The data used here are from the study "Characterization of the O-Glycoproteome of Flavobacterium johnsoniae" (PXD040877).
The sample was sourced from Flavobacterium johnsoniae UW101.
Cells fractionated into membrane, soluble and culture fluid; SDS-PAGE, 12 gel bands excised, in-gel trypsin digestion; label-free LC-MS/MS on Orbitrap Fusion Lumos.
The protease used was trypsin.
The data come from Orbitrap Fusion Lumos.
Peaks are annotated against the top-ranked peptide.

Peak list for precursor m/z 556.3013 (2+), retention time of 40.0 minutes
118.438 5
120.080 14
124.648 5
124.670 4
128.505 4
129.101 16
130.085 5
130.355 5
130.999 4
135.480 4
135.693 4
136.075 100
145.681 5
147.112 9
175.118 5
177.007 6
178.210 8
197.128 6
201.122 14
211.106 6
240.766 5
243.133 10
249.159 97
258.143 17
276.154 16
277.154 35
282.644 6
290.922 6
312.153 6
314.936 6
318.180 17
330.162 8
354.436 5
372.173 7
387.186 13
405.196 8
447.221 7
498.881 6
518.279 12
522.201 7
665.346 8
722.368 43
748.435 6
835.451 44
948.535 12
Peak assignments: {"120.080": "immonium F", "129.101": "y1-H2O", "130.085": "y1-NH3", "136.075": "immonium Y", "147.112": "y1", "243.133": "LE internal", "249.159": "a2", "258.143": "y2-H2O", "276.154": "y2", "277.154": "b2", "318.180": "IGF internal", "372.173": "LEE internal", "387.186": "y3-H2O", "405.196": "y3", "447.221": "GFLE internal", "518.279": "y4", "665.346": "y5", "722.368": "y6", "835.451": "y7", "948.535": "y8"}
Proposed peptide: YLIGFLEEK
Posterior probability: 0.99
PTMs: none | Chemical formula: C54H82N10O15 | Theoretical neutral mass: 1110.5961 Da | Mass error: -7.2 ppm | Source protein: PAS/PAC sensor protein (Fjoh_2525, A5FGW8) | Position in protein: 156-164 | Organism: Flavobacterium johnsoniae | Order not shown by the fragments: none